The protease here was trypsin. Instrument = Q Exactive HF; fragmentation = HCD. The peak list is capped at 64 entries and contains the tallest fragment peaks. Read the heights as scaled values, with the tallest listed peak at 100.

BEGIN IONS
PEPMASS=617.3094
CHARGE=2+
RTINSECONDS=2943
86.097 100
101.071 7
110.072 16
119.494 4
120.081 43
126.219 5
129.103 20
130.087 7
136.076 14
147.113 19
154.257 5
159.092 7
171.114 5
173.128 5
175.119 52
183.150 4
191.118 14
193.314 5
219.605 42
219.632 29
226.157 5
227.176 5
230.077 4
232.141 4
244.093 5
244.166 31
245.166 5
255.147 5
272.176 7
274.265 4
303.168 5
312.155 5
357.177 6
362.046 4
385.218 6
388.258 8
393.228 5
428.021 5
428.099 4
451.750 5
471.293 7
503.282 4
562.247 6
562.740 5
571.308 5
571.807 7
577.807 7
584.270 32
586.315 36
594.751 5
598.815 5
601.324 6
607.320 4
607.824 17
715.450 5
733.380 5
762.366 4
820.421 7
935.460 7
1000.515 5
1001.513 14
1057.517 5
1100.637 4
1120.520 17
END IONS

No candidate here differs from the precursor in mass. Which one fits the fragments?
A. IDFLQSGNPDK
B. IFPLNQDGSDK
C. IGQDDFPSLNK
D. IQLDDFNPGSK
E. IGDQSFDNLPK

Choose E, IGDQSFDNLPK. b and y ions with a match: 2 for A, 3 for B, 5 for C, 2 for D and 8 for E.

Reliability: 0.99
Peak identities: {"86.097": "immonium L/I", "101.071": "immonium Q", "120.081": "immonium F", "129.103": "y1-H2O", "130.087": "y1-NH3", "147.113": "y1", "171.114": "b2", "226.157": "y2-H2O", "244.166": "y2", "471.293": "y4", "586.315": "y5", "733.380": "y6", "820.421": "y7", "1120.520": "y10"}